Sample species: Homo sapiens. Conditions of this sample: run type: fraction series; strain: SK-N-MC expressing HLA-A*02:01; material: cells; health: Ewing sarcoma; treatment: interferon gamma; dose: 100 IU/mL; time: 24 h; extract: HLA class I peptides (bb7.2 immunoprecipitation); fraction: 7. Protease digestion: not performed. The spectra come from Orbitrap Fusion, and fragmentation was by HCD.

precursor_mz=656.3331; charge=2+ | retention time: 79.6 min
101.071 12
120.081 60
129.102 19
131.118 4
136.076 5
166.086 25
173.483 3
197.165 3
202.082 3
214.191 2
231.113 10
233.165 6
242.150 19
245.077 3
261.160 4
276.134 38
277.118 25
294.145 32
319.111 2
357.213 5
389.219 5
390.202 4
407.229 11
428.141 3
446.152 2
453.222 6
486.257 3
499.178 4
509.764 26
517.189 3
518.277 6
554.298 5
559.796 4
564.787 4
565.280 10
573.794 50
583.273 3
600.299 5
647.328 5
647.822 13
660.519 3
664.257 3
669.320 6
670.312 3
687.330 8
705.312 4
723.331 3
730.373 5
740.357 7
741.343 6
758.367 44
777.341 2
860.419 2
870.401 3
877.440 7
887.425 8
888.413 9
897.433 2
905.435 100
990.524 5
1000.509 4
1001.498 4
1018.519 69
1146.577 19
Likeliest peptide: KLDENSAFLQF
Estimated confidence: confident, 99%
Other contenders: -
PTMs: none; Chemical formula: C60H90N14O19; Error: +0.7 ppm; Explained intensity: 88%; Cleavages seen: 8 of 10; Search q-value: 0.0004; Protein's organism: Homo sapiens; Residues whose order the peaks leave open: K1-D3
Ions assigned: Q immonium (101.07), F immonium (120.08), y1 (166.09), internal NS (202.08), a2 (214.19), internal FL-CO (233.17), internal LQ (242.15), internal DE (245.08), internal FL (261.16), y2-H2O (276.13), y2-NH3 (277.12), y2 (294.15), b3 (357.21), y3-H2O (389.22), y3-NH3 (390.20), y3 (407.23), internal DENS (446.15), b8++ (453.22), b4 (486.26), b9++ (509.76), y4 (554.30), b10-H2O++ (564.79), b10-NH3++ (565.28), b10++ (573.79), b5-NH3 (583.27), b5 (600.30), prec-H2O++ (647.33), prec-NH3++ (647.82), b6-H2O (669.32), b6 (687.33), a7 (730.37), b7-H2O (740.36), b7-NH3 (741.34), b7 (758.37), a8 (877.44), b8-H2O (887.43), b8-NH3 (888.41), b8 (905.44), a9 (990.52), b9-H2O (1000.51), b9-NH3 (1001.50), b9 (1018.52), b10 (1146.58)